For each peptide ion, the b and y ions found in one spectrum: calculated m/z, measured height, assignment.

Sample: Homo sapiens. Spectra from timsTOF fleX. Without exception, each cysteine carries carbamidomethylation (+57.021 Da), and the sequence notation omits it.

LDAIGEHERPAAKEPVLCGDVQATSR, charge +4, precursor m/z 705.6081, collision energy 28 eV
229.118 6 b2
434.236 33 y4
562.294 27 y5
630.820 91 b12++
661.363 23 y6
716.348 38 y13++
736.362 80 b7
776.390 35 y7
807.915 100 b15++
833.411 30 y8
913.992 37 b17++
993.442 56 y9
994.007 36 b18++

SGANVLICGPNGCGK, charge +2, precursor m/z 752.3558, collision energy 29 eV
429.209 70 b5
542.293 100 b6
632.282 74 y6
655.377 42 b7
689.304 62 y7
815.408 61 b8
849.334 14 y8
872.429 50 b9
962.418 35 y9
1075.502 73 y10
1357.599 14 b14

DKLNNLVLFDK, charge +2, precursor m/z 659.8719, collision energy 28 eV
244.129 44 b2
262.140 45 y2
357.213 56 b3
409.208 49 y3
471.256 100 b4
522.292 48 y4
585.299 20 b5
621.361 49 y5
698.383 37 b6
734.445 47 y6
797.452 39 b7
848.488 34 y7
910.536 52 b8
962.531 86 y8
1057.604 26 b9
1075.615 68 y9
1172.631 36 b10

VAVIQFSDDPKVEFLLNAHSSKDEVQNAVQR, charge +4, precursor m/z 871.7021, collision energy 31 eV
270.181 87 b3
383.265 100 b4
511.324 69 b5
658.392 42 b6
680.844 70 y12++
715.385 48 y6
975.478 48 b9
1072.531 33 b10

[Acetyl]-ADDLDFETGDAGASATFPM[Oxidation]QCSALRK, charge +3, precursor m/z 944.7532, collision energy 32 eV
303.214 28 y2
344.109 74 b3
457.193 53 b4
553.776 59 y9++
572.220 54 b5
627.310 38 y10++
677.834 98 y11++
713.352 62 y12++
719.288 23 b6
734.398 43 y6
820.898 37 y15++
848.331 56 b7
856.416 50 y16++
942.441 57 y18++
949.379 36 b8
992.964 49 y19++
1006.400 19 b9
1057.486 97 y20++
1131.020 35 y21++
1188.533 100 y22++
1192.464 35 b11

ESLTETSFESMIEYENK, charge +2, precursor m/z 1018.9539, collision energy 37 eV
261.156 49 y2
330.166 82 b3
390.198 100 y3
431.214 50 b4
553.262 54 y4
560.256 37 b5
661.304 20 b6
682.304 42 y5
748.336 43 b7
795.388 18 y6
895.404 69 b8
926.429 43 y7
1013.461 56 y8
1024.447 43 b9
1142.503 36 y9
1242.519 42 b11
1289.572 47 y10
1355.604 37 b12
1477.651 36 y12
1484.646 42 b13
1606.694 15 y13

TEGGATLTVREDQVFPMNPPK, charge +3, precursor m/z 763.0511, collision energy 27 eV
341.218 55 y3
529.279 93 y9++
651.313 84 y11++
679.831 77 b13++
683.354 26 y6
729.364 69 y12++
729.365 75 b14++
802.899 55 b15++
830.423 75 y7
830.425 17 b9
936.488 69 y16++
972.006 100 y17++
973.967 71 b18++
1000.517 63 y18++
1029.028 79 y19++

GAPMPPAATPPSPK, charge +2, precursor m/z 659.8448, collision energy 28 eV
357.159 40 b4
454.212 100 b5
525.303 38 y5
551.265 45 b6
626.351 77 y6
693.339 56 b8
794.387 81 b9
865.478 54 y9
962.531 68 y10

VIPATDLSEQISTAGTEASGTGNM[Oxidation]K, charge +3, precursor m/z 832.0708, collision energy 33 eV
294.148 44 y2
408.191 44 y3
465.213 34 y4
566.260 19 y5
623.282 89 y6
664.293 43 y14++
710.314 51 y7
710.408 41 b7
781.351 24 y8
910.393 43 y9
1011.441 70 y10
1054.542 41 b10
1068.463 45 y11
1139.500 27 y12
1141.526 100 y23++
1240.547 30 y13
1254.658 9 b12
1327.579 36 y14
1440.663 48 y15

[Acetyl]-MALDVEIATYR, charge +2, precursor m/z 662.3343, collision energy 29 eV
245.095 31 b2
338.182 39 y2
358.180 100 b3
439.230 23 y3
473.206 56 b4
510.267 41 y4
572.275 44 b5
623.351 25 y5
701.317 43 b6
752.394 31 y6
814.401 33 b7
851.462 37 y7
885.439 24 b8
966.489 77 y8
1079.573 35 y9